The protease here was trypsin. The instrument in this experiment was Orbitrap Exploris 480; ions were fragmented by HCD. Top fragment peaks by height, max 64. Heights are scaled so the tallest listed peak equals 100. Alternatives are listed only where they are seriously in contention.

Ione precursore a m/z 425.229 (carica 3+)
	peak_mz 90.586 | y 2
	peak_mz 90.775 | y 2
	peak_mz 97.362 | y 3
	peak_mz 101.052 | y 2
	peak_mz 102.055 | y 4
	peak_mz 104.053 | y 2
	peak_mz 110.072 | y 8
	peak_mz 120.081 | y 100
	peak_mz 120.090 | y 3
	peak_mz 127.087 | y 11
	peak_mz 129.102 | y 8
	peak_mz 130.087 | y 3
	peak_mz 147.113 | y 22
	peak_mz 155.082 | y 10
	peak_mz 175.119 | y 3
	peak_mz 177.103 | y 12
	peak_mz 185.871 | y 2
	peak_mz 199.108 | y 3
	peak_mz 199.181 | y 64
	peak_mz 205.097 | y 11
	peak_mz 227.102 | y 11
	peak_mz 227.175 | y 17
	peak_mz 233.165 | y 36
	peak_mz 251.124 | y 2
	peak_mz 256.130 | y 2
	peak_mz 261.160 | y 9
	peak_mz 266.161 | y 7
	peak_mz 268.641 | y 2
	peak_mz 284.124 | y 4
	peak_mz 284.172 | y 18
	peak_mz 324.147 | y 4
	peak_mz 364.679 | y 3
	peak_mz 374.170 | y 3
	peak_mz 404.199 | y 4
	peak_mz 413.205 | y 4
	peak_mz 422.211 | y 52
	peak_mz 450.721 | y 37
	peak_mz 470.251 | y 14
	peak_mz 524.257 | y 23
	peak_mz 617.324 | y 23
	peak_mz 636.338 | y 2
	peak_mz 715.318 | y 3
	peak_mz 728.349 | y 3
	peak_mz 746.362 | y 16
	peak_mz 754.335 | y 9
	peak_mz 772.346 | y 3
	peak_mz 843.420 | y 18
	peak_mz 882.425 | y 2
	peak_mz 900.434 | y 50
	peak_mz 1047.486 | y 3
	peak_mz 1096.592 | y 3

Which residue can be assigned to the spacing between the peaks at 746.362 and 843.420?
For a gap of 97.058, the match is proline (P), with residue mass 97.053.

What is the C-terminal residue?
Lysine, symbol K.

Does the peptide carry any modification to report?
No, none to report.

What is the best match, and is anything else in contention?
ILFGPEFWHK (99%)

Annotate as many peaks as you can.
Imm-E (102.06), Imm-H (110.07), Imm-F (120.08), internal-GP-CO (127.09), y(1)-H2O (129.10), y(1)-NH3 (130.09), y(1) (147.11), internal-GP (155.08), internal-FG-CO (177.10), internal-PE-CO (199.11), a(2) (199.18), internal-FG (205.10), internal-PE (227.10), b(2) (227.18), internal-LF-CO (233.17), internal-LF (261.16), y(2)-H2O (266.16), internal-GPE (284.12), y(2) (284.17), internal-WH (324.15), y(5)-H2O++ (364.68), internal-PEF (374.17), y(6)-H2O++ (413.21), y(6)++ (422.21), y(7)++ (450.72), y(3) (470.25), y(8)++ (524.26), y(4) (617.32), y(5)-H2O (728.35), y(5) (746.36), y(6) (843.42), y(7)-H2O (882.43), y(7) (900.43)

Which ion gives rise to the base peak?
The annotation at m/z 120.081 is Imm-F, which stands for the immonium ion of phenylalanine.

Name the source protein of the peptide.
AMP nucleosidase (Pden_2515, A1B508), residues 233 to 242.

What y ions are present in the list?
y1, y2, y3, y4, y5, y6, y7 and y8.

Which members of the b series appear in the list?
b2.